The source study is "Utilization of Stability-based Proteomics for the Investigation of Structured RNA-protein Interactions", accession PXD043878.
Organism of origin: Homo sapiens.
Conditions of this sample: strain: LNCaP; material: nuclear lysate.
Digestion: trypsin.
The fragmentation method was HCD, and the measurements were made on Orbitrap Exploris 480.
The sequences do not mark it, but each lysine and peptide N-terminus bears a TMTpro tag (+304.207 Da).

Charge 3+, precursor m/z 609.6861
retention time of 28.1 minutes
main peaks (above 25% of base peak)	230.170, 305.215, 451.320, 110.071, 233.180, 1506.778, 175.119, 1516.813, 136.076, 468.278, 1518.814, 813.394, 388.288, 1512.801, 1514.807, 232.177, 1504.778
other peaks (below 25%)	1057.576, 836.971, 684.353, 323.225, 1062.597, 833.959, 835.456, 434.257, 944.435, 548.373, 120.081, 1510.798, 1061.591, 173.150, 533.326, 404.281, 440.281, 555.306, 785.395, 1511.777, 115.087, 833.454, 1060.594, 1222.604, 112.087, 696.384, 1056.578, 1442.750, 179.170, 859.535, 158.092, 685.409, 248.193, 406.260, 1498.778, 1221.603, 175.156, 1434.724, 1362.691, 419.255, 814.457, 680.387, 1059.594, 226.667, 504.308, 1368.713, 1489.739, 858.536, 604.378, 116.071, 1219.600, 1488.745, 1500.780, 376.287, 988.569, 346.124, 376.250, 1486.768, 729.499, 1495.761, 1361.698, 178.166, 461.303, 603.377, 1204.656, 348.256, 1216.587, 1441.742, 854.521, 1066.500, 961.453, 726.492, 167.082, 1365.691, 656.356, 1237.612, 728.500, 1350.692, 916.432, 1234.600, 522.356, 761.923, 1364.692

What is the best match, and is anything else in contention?
* YSEEMKK, probability 0.99

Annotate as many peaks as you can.
451.32 = y1, 680.39 = y6(2+), 468.28 = b1, 555.31 = b2, 684.35 = b3, 813.39 = b4, 944.44 = b5, 440.28 = a1, 656.36 = a3, 785.40 = a4, 136.08 = imm(Y), 305.22 = cleaved tag

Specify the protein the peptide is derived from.
Transcriptional activator protein Pur-alpha (PURA, Q00577), residues 274 to 280.

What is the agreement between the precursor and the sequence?
-3.5 ppm, based on a calculated m/z of 609.6883.